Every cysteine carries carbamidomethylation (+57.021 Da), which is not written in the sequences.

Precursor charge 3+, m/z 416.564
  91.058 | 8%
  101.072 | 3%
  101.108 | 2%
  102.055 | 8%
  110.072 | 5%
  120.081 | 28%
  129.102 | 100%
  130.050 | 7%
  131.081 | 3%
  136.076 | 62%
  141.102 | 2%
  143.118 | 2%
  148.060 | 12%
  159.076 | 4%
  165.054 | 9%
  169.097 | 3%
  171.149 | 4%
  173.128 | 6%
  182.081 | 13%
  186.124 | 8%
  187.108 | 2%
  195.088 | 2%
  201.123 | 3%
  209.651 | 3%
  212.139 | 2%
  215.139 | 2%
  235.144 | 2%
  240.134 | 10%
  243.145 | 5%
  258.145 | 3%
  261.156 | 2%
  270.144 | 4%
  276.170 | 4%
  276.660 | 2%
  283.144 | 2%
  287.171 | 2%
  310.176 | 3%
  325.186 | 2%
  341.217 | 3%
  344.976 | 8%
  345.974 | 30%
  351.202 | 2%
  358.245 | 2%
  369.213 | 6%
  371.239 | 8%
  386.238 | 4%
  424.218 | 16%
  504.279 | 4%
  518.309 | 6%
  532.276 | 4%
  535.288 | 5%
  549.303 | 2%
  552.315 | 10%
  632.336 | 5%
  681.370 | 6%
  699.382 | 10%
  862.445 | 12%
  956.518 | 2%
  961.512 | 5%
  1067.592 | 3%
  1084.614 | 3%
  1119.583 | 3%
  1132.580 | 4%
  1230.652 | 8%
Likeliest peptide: KGTVYFKGGKY
Conf.: 0.99
PTMs: none | Matched intensity: 45% | Cleavages seen: 9 of 10 | Protein: Peptidyl-prolyl cis-trans isomerase FKBP5 (FKBP5, Q13451) | Species: Homo sapiens | Specificity: one end was not made by the enzyme | Residues whose order the peaks leave open: none
Peak assignments:
  182.081 y1
  310.176 y2
  424.218 y4
  552.315 y5
  276.660 y5^2
  699.382 y6
  862.445 y7
  961.512 y8
  1119.583 y10
  186.124 b2
  287.171 b3
  386.238 b4
  549.303 b5
  535.288 y5-NH3
  169.097 b2-NH3
  270.144 b3-NH3
  369.213 b4-NH3
  532.276 b5-NH3
  101.108 a1
  358.245 a4
  240.134 internal GTV-H2O
  243.145 internal KGG
  258.145 internal GTV
  371.239 internal KGGK
  120.081 F immonium
  136.076 Y immonium

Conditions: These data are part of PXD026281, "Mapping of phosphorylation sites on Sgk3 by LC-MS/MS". Organism(s): Homo sapiens. Sample conditions: strain: HEK 293T cells (expression host); material: purified recombinant Sgk3 protein; extract: GluC digest. Peptides were generated by digestion with Glu-C. Instrument | Q Exactive. Note that fragments of known charge are reported as if singly charged.